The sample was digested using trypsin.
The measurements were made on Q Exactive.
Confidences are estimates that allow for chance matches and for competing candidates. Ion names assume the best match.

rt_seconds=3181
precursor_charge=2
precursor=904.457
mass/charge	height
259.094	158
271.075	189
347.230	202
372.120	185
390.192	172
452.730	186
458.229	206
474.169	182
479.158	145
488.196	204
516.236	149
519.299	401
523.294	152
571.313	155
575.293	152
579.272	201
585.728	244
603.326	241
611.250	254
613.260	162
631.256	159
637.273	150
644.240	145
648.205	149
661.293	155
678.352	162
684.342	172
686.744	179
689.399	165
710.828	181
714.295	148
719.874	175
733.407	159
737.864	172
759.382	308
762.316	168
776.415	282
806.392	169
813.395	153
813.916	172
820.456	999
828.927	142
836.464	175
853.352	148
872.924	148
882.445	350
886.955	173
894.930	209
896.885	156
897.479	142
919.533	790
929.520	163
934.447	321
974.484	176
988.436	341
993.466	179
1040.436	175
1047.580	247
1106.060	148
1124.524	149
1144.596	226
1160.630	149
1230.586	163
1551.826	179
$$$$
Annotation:
519.299,y4
820.456,y7
919.533,y8
1047.580,y9
259.094,b2
988.436,b8
603.326,y5-NH3
1144.596,y10-NH3
372.120,b3-H2O
Match: EEMTK[Formyl]NQVSLTC[Carbamidomethyl]LVK - very low, 35% or EEMT[Formyl]KNQVSLTC[Carbamidomethyl]LVK - very low, 5%